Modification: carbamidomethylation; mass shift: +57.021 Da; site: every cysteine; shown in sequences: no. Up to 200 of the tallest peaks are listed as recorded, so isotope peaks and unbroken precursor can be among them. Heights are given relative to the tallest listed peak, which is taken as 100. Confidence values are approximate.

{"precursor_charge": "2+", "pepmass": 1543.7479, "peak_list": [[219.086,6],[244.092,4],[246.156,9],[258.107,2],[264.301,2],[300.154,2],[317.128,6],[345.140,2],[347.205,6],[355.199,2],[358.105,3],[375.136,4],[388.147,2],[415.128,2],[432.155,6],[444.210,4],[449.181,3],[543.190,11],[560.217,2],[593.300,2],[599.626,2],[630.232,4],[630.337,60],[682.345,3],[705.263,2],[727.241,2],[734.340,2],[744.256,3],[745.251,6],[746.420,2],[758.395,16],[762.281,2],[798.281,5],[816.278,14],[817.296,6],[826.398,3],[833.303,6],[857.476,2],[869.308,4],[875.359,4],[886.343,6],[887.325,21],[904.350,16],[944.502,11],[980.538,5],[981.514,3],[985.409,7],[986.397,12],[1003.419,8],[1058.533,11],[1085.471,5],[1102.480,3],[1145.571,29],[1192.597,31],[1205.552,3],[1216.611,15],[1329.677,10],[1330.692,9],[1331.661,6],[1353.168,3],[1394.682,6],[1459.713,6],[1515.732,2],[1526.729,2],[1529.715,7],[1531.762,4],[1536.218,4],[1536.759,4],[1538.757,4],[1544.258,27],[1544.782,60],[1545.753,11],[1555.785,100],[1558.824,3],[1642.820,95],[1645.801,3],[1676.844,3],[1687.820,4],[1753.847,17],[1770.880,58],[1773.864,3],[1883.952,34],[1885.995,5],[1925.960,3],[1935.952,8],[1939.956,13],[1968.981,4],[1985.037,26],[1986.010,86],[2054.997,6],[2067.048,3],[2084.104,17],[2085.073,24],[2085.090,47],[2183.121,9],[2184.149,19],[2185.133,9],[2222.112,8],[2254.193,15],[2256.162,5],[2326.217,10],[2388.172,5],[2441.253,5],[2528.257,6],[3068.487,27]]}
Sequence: QDMGQSDAAVVTLQSPELASNSVQPWTAR (99%)
Mods: none; Elemental formula: C130H208N38O47S; Matched intensity: 56%; Backbone bonds with an ion: 23 of 28; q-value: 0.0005; Organism: Streptomyces rimosus; Neutral mass: 3085.481 Da; Order not fixed by the main ion series: Q1-D2, S6-D7, P16-E17, P25-W26, A28-R29
What each peak is:
246.156  y2
347.205  y3
630.337  y5
758.395  y6
857.476  y7
944.502  y8
1058.533  y9
1145.571  y10
1216.611  y11
1329.677  y12
1555.785  y14
1642.820  y15
1770.880  y16
1883.952  y17
1985.037  y18
2084.104  y19
2183.121  y20
2254.193  y21
244.092  b2
375.136  b3
432.155  b4
560.217  b5
762.281  b7
833.303  b8
904.350  b9
1003.419  b10
1102.480  b11
1538.757  y14-NH3
1753.847  y16-NH3
2067.048  y19-NH3
358.105  b3-NH3
415.128  b4-NH3
543.190  b5-NH3
630.232  b6-NH3
744.256  b7-H2O
745.251  b7-NH3
816.278  b8-NH3
886.343  b9-H2O
887.325  b9-NH3
985.409  b10-H2O
986.397  b10-NH3
1085.471  b11-NH3
258.107  int. DAA
317.128  int. MGQ
345.140  int. SDAA
388.147  int. GQSD

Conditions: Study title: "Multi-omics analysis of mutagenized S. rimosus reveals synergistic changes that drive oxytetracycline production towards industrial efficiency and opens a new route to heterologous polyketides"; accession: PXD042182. The sample was prepared from Streptomyces rimosus subsp. rimosus. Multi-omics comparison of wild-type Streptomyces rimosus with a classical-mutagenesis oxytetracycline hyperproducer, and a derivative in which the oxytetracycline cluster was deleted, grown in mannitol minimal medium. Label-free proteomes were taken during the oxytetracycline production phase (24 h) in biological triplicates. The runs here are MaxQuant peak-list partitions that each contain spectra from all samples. Experimental condition: material: cells. enzyme=trypsin. Spectrometer: Q Exactive HF. Fragments with a clear isotope pattern were recalculated as singly charged ions.